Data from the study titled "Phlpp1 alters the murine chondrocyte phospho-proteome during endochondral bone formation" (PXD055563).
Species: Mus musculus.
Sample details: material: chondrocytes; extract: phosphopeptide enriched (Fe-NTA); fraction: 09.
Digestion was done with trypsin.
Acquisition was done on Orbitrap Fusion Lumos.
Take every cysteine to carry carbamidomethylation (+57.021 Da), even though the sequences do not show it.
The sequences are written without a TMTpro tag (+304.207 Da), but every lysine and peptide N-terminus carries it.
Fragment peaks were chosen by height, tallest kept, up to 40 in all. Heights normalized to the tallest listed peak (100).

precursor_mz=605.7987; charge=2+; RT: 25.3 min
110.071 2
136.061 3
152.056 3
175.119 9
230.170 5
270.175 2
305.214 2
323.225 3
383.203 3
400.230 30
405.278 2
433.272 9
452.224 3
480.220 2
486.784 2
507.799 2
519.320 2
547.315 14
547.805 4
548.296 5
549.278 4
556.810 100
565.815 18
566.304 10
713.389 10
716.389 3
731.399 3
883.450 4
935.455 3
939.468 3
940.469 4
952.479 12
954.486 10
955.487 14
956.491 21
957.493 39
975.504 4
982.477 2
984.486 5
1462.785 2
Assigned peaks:
175.119,y1 +R
400.230,y4 +PGA
433.272,b1 +Q
547.315,b2 +N
383.203,y4-NH3
566.304,y6-H3PO4
713.389,b4-H3PO4
405.278,a1
519.320,a2
556.810,parent-H3PO4^2
305.214,cleaved tag
Sequence: QNPS[Phospho]PGAR
Probability: 99%
Competing matches: none
PTMs: phosphorylation on S4
Chemical formula: C41[13C]7H81N14[15N]2O18P
Share of listed intensity explained: 51%
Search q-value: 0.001
Taxon: Mus musculus
Order taken from the database: P3-S4, P5-A7